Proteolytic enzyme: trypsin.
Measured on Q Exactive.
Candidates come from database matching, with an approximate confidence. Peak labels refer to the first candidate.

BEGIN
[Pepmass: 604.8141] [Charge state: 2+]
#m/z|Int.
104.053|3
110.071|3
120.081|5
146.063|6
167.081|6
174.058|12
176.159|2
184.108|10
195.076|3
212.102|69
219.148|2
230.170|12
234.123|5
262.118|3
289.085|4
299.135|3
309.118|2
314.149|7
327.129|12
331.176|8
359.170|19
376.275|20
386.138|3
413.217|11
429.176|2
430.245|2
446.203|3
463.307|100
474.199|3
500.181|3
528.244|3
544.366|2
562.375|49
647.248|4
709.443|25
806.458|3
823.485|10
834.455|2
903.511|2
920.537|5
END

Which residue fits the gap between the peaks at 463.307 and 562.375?
Observed 99.068, residue mass 99.068, matched to valine (V).

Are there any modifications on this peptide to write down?
Yes. To report: acetylation on the N-terminus and a TMT 6/10/11-plex tag on K8.

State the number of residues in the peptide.
8 residues long.

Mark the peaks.
376.275 y1 +K[TMT6plex]; 463.307 y2 +S; 562.375 y3 +V; 709.443 y4 +F; 823.485 y5 +N; 920.537 y6 +P; 174.058 b1 +[Acetyl]-M; 289.085 b2 +D; 386.138 b3 +P; 500.181 b4 +N; 647.248 b5 +F; 544.366 y3-H2O; 806.458 y5-NH3; 903.511 y6-NH3; 146.063 a1; 184.108 int(PN-CO); 212.102 int(PN); 234.123 int(NF-CO); 262.118 int(NF); 327.129 int(DPN); 359.170 int(PNF); 474.199 int(DPNF); 104.053 Imm-M; 120.081 Imm-F; 230.170 intact tag

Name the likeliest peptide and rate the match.
[Acetyl]-MDPNFVSK[TMT6plex] [99%]

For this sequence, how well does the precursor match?
Calc. m/z 604.8128, error +2.2 ppm.

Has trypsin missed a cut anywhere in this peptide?
None were missed.

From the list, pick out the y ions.
y1, y2, y3, y4, y5 and y6.